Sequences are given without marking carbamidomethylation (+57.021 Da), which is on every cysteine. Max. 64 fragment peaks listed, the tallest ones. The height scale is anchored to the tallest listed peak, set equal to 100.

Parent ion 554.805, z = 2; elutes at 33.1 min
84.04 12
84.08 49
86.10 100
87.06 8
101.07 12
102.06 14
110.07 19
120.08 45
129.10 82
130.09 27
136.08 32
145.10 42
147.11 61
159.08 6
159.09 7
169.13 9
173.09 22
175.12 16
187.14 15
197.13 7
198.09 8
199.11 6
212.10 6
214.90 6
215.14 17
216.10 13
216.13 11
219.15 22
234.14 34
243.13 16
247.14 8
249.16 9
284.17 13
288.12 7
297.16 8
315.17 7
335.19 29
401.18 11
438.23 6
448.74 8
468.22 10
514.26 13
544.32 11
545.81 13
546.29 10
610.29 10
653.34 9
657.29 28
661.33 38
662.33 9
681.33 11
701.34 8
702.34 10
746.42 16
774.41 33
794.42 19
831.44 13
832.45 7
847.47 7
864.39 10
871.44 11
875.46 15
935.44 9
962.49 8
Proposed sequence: REDLFITSK
How sure: low, 50%
Other candidates: REDIFITSK - low, 50%
The I/L forms fit the peaks equally well.
Peak annotations (top candidate): 147.11 = y1 | 234.14 = y2 | 335.19 = y3 | 401.18 = b3 | 514.26 = b4 | 661.33 = b5 | 774.41 = b6 | 875.46 = b7 | 438.23 = b7 2+ | 962.49 = b8 | 129.10 = y1-H2O | 130.09 = y1-NH3 | 216.13 = y2-H2O | 746.42 = a6 | 847.47 = a7 | 546.29 = prec-NH3 2+ | 84.04 = imm(E-H2O) | 84.08 = imm(K-NH3) | 86.10 = imm(L/I) | 102.06 = imm(E) | 120.08 = imm(F)
Looks chimeric with: NTVLATGGYGR (2+, m/z 554.79): 175.12 = y1 | 216.10 = b2 | 315.17 = b3 | 610.29 = y6 | 681.33 = y7 | 794.42 = y8

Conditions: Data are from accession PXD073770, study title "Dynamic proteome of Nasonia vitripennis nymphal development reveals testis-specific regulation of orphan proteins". The analysed material came from Nasonia vitripennis. Protein digestion was performed with trypsin. The data come from Q Exactive HF.